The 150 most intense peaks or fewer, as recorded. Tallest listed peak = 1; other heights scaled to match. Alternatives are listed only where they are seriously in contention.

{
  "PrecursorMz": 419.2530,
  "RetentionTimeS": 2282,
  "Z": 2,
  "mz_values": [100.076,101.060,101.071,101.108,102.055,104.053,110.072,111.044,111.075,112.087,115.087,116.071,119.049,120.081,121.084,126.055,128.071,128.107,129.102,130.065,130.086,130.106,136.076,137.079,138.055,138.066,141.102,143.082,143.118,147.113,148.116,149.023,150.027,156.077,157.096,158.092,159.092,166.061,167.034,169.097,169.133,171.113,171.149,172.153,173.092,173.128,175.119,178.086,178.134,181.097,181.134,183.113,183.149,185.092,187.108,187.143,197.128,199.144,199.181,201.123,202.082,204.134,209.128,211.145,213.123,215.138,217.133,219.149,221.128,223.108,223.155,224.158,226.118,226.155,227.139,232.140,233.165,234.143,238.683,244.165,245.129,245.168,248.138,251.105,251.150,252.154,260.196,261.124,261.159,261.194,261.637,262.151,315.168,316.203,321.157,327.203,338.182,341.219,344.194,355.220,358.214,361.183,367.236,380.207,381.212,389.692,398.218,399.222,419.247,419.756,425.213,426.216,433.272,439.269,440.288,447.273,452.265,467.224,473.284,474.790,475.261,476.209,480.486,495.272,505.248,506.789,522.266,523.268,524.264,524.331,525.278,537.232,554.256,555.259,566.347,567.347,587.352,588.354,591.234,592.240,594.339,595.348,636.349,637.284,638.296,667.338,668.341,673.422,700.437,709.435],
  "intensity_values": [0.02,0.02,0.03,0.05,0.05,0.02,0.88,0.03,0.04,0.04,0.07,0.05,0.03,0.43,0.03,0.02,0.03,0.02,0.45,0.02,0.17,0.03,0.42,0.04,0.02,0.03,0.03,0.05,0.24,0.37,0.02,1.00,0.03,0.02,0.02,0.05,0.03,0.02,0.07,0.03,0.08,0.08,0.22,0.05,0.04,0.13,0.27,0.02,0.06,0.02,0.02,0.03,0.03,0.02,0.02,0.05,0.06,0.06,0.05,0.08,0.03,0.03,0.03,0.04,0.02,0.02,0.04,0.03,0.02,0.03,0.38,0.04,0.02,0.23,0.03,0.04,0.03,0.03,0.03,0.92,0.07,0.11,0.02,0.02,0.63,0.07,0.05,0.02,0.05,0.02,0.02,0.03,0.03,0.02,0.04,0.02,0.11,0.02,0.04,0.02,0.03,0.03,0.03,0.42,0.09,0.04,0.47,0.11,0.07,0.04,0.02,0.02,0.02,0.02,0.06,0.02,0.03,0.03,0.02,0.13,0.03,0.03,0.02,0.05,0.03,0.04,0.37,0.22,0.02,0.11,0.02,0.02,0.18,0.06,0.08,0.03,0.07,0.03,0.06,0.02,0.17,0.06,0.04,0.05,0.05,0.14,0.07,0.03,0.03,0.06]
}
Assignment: HLFPVPK (99%)
Modified residues: none
Molecular formula: C42H64N10O8
Calculated monoisotopic mass: 836.4909 Da
Explained intensity: 51%
Backbone bonds with an ion: 6 of 6
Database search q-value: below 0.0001
Measured neutral mass: 836.491 Da
Residues the ladder does not order: none
Ions assigned: 101.108 Imm-K, 110.072 Imm-H, 111.075 Imm-H M+1, 120.081 Imm-F, 121.084 Imm-F M+1, 129.102 y1-H2O, 130.086 y1-NH3, 130.106 y1-H2O M+1, 147.113 y1, 148.116 y1 M+1, 169.133 int. PV-CO, 197.128 int. PV, 217.133 int. FP-CO, 223.155 a2, 224.158 a2 M+1, 226.155 y2-H2O, 227.139 y2-NH3, 233.165 int. LF-CO, 244.165 y2, 245.129 int. FP, 245.168 y2 M+1, 248.138 b4^2+, 251.150 b2, 252.154 b2 M+1, 261.159 int. LF, 344.194 int. FPV, 358.214 int. LFP, 380.207 b3-H2O, 381.212 b3-H2O M+1, 398.218 b3, 399.222 b3 M+1, 440.288 y4, 495.272 b4, 566.347 a5, 567.347 a5 M+1, 587.352 y5, 588.354 y5 M+1, 594.339 b5, 595.348 b5 M+1, 700.437 y6

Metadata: The biological material was derived from Drosophila melanogaster. Proteins were digested with trypsin. The measurements used Q Exactive as the mass spectrometer and HCD for fragmentation.